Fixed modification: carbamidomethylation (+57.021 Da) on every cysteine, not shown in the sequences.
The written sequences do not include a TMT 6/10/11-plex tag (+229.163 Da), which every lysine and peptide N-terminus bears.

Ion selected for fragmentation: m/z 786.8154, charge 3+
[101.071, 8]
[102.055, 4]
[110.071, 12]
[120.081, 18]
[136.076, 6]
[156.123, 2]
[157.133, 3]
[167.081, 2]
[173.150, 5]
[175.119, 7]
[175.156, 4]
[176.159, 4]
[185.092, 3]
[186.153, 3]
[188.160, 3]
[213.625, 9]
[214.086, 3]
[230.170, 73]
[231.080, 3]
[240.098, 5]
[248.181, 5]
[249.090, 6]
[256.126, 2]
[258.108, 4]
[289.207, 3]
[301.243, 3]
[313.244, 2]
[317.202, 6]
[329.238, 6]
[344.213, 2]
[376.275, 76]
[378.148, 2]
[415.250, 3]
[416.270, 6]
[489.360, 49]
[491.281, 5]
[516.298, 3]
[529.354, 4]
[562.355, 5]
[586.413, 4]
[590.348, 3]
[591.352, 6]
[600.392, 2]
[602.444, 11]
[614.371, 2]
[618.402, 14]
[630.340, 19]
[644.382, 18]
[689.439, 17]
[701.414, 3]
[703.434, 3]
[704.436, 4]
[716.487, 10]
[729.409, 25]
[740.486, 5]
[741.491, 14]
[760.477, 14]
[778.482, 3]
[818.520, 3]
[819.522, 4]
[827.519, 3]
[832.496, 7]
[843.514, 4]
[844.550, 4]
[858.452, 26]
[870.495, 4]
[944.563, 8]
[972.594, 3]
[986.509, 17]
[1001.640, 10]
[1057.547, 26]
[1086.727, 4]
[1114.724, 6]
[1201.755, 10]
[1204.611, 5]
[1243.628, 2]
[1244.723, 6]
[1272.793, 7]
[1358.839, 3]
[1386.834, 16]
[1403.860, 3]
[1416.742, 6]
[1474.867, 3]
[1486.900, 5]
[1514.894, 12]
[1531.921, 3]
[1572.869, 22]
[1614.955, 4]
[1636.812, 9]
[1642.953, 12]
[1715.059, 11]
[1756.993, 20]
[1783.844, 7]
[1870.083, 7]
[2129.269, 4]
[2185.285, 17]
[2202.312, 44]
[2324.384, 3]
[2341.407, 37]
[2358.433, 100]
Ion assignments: 101.071 Imm-Q; 230.170 whole tag; 289.207 a1; 317.202 b1; 376.275 y1; 416.270 b2; 489.360 y2; 529.354 b3; 602.444 y3; 644.382 b4; 716.487 y4; 827.519 y5-NH3; 844.550 y5; 870.495 b12-NH3^2; 1001.640 b5; 1086.727 a6; 1114.724 b6; 1201.755 b7; 1244.723 y9; 1272.793 b8; 1358.839 a9; 1386.834 b9; 1486.900 a10; 1514.894 b10; 1614.955 a11; 1642.953 b11; 1715.059 y11; 1756.993 b12; 1870.083 b13; 2358.433 parent
Proposed sequence: SVLDKLSANQQNILK, firm, 99%
Mods: only the fixed ones
Mass error: -0.3 ppm
Explained intensity: 48%
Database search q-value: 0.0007
Protein match: Transmembrane protein 33 (TMEM33, P57088)
Location: 144-158
Species: Homo sapiens
Observed mass: 2357.424 Da

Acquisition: Species: Homo sapiens. Experimental condition: material: esophageal biopsy; multiplexed: Barrett's esophagus, paired adjacent normal and non-Barrett's control biopsies. Digested with trypsin. The mass spectrometer was Q Exactive HF-X. Processing: isotope clusters collapsed and converted to charge 1; other peaks left as measured.